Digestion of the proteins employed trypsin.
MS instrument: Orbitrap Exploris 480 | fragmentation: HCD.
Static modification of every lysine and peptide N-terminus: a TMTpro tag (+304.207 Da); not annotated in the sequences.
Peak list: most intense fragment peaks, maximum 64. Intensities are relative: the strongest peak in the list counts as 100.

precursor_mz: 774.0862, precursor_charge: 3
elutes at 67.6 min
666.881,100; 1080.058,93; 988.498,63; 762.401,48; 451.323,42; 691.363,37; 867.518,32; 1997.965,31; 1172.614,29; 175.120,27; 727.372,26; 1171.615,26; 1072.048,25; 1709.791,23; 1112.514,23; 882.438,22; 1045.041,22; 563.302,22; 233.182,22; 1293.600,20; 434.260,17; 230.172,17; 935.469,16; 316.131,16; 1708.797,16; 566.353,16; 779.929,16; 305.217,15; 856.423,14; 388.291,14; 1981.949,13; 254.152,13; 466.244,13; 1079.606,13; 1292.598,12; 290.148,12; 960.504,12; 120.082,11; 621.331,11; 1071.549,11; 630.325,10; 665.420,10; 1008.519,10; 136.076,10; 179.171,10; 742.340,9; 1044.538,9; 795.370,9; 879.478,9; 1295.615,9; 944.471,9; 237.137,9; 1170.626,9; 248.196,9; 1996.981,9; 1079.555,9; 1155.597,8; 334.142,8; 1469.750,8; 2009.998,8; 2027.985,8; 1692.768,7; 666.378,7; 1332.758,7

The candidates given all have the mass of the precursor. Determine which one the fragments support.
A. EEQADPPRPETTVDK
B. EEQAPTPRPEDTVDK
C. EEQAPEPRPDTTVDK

Choose C, EEQAPEPRPDTTVDK.

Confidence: confident, 99%
Fragment matches: y1 = 451.323 | y2 = 566.353 | y3 = 665.420 | y5 = 867.518 | y7 = 1079.606 | y9 = 1332.758 | y9++ = 666.881 | y11++ = 779.929 | y13++ = 879.478 | b1 = 434.260 | b2 = 563.302 | b3 = 691.363 | b4 = 762.401 | b6 = 988.498 | b8++ = 621.331 | b10++ = 727.372 | b14++ = 935.469 | a6 = 960.504 | int(PRPD) = 466.244 | cleaved tag = 305.217